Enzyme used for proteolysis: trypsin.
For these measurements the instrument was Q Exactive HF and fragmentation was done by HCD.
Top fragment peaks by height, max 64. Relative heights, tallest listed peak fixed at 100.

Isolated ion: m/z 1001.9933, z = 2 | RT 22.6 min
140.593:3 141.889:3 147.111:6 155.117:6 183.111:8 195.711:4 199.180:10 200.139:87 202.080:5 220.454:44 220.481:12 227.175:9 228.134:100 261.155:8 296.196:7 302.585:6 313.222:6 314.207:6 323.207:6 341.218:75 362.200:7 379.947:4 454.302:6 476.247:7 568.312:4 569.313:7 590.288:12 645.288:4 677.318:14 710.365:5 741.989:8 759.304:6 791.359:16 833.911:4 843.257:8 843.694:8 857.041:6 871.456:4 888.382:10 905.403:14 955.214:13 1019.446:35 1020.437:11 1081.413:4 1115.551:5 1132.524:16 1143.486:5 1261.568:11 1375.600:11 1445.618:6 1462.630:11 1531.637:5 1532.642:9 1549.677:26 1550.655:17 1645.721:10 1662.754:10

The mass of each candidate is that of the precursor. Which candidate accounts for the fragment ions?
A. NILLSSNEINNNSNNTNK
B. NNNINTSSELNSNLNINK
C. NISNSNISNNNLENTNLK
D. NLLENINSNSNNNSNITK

A, that is, NILLSSNEINNNSNNTNK. Number of matched b and y ions: 19 for A, 2 for B, 2 for C and 4 for D.

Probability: 0.99
Marked peaks: y(1) at 147.11; y(2) at 261.16; y(3) at 362.20; y(4) at 476.25; y(5) at 590.29; y(6) at 677.32; y(7) at 791.36; y(8) at 905.40; y(9) at 1019.45; y(10) at 1132.52; y(11) at 1261.57; y(12) at 1375.60; y(13) at 1462.63; y(14) at 1549.68; y(15) at 1662.75; b(2) at 228.13; b(3) at 341.22; b(4) at 454.30; b(8) at 871.46; y(8)-NH3 at 888.38; y(13)-NH3 at 1445.62; y(14)-NH3 at 1532.64; y(15)-NH3 at 1645.72; b(3)-H2O at 323.21; a(2) at 200.14; a(3) at 313.22; internal IL-CO at 199.18; internal SN at 202.08; internal IL at 227.18; internal LLS-H2O at 296.20; internal LLS at 314.21